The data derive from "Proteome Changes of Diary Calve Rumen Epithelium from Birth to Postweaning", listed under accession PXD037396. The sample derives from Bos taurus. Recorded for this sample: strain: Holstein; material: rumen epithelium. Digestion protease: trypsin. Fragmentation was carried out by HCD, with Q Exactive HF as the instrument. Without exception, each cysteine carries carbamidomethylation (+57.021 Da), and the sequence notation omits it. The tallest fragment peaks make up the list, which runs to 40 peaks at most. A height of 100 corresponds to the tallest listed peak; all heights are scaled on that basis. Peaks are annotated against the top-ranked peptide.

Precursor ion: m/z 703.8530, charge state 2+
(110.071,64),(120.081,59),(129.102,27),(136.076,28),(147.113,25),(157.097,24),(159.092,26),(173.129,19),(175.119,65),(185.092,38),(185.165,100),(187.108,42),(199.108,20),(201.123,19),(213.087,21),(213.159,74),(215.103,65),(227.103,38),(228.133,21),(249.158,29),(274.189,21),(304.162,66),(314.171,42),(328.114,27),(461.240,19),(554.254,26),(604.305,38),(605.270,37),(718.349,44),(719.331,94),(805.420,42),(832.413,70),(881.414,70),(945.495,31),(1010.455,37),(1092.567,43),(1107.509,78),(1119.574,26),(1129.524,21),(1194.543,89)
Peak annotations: 136.076 -> imm Y; 157.097 -> SP-CO internal; 159.092 -> imm W; 173.129 -> LS-CO internal; 175.119 -> y1; 185.092 -> SP internal; 185.165 -> a2; 199.108 -> PE-CO internal; 201.123 -> LS internal; 213.159 -> b2; 227.103 -> PE internal; 304.162 -> y2; 554.254 -> y8^2+; 605.270 -> y4; 718.349 -> y5; 881.414 -> y6; 1010.455 -> y7; 1107.509 -> y8; 1194.543 -> y9
Best hit: VLSPEYLWDER, probability 99%
Mods: none; Formula: C65H95N15O20; Calculated mass: 1405.6878 Da; Intensity explained: 52%; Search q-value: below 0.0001; From protein: ABO blood group (Transferase A, alpha 1-3-N-acetylgalactosaminyltransferase; transferase B, alpha 1-3-galactosyltransferase) (ABO, A0JND7); Position in protein: 326-336; Protein's organism: Bos taurus; Measured neutral mass: 1405.691 Da
Further peaks fit a co-eluting peptide: DVVFLIDGSEGVR (2+, m/z 703.37): 215.103 -> b2; 274.189 -> y2; 314.171 -> b3; 461.240 -> b4; 604.305 -> y6; 719.331 -> y7; 832.413 -> y8; 945.495 -> y9; 1092.567 -> y10